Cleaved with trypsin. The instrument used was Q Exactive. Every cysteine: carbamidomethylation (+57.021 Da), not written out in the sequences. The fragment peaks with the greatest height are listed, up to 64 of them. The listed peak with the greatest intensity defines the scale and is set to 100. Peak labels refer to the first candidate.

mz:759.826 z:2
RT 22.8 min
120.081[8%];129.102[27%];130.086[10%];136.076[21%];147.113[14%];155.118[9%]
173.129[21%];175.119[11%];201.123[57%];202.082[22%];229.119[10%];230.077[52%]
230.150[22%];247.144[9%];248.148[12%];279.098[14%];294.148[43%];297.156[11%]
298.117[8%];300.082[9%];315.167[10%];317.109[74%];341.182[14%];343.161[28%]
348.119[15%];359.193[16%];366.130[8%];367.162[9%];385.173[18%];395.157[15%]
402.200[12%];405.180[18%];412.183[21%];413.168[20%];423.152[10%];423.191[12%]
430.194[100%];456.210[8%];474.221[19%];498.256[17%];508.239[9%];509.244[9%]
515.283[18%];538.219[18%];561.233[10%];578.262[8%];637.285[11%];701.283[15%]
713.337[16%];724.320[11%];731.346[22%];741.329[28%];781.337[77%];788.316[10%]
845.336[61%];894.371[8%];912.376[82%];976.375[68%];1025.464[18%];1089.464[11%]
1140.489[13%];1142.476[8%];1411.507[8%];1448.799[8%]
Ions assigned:
| m/z | ion |
|---|---|
| 147.113 | y1 +K |
| 294.148 | y2 +M(ox) |
| 423.191 | y3 +E |
| 538.219 | y4 +D |
| 701.283 | y5 +Y |
| 788.316 | y6 +S |
| 845.336 | y7 +G |
| 976.375 | y8 +M |
| 1089.464 | y9 +I |
| 201.123 | b2 +LS |
| 315.167 | b3 +N |
| 430.194 | b4 +D |
| 731.346 | b7 +IMG |
| 129.102 | y1-H2O |
| 130.086 | y1-NH3 |
| 230.150 | y2-CH4SO |
| 359.193 | y3-CH4SO |
| 405.180 | y3-H2O |
| 474.221 | y4-CH4SO |
| 637.285 | y5-CH4SO |
| 724.320 | y6-CH4SO |
| 781.337 | y7-CH4SO |
| 912.376 | y8-CH4SO |
| 1025.464 | y9-CH4SO |
| 1140.489 | y10-CH4SO |
| 297.156 | b3-H2O |
| 412.183 | b4-H2O |
| 413.168 | b4-NH3 |
| 173.129 | a2 |
| 402.200 | a4 |
| 202.082 | internal SN |
| 229.119 | internal DI |
| 230.077 | internal ND |
| 279.098 | internal YD |
| 317.109 | internal SND |
| 343.161 | internal NDI |
| 348.119 | internal SYD-H2O |
| 366.130 | internal SYD |
| 423.152 | internal GSYD |
| 136.076 | imm(Y) |
Suggested sequence: LSNDIMGSYDEM(ox)K
Conf.: almost certain
Chemical formula: C62H99N15O25S2 | Theoretical neutral mass: 1517.6378 Da | Matched intensity: 80% | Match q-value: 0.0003 | Measured neutral mass: 1517.637 Da | Order not shown by the fragments: L1-S2